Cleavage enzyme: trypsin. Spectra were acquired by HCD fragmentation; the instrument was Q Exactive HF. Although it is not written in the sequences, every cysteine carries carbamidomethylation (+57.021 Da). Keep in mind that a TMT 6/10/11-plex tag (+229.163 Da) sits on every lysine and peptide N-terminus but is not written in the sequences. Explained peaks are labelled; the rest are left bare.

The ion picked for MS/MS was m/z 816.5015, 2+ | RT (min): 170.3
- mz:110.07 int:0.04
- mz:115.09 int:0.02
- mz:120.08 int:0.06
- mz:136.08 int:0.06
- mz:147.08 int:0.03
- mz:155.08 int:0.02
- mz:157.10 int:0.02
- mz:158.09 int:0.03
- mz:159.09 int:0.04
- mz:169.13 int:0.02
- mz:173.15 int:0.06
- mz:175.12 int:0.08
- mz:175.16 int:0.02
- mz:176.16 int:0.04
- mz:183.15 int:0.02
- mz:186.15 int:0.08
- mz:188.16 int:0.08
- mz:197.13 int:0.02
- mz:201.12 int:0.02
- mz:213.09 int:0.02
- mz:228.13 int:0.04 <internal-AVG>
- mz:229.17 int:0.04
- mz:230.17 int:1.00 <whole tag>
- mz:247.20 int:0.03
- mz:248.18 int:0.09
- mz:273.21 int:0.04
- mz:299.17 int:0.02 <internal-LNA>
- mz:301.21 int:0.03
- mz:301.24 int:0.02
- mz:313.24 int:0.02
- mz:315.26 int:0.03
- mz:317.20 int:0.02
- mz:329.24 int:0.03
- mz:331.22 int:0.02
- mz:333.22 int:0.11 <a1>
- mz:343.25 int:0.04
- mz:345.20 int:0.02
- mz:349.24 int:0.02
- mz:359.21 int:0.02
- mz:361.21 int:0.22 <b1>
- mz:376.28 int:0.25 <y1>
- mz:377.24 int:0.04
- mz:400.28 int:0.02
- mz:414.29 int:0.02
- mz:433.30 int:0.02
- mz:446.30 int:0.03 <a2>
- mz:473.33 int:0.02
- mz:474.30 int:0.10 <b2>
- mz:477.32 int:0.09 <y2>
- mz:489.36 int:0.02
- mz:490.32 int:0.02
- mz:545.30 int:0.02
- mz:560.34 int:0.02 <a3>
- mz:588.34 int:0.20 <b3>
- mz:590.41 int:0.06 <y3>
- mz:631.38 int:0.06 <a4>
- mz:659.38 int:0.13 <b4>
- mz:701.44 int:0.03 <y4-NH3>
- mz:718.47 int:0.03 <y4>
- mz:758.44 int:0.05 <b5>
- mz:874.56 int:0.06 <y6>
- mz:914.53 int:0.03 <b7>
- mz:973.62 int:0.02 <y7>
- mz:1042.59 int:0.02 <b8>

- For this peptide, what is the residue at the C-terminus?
  Lysine, written K.

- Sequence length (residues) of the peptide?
  11 amino acid residues.

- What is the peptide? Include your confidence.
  {"MLNAVGVQLTK": "near certain"}

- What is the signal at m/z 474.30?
  m/z 474.30 represents b2, namely the first 2 residues (ML), charge 1+.

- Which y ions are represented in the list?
  y1, y2, y3, y4, y6 and y7.

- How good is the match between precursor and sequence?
  We calculate m/z 816.4996, so the error is +2.4 ppm.

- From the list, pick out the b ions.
  b1, b2, b3, b4, b5, b7 and b8.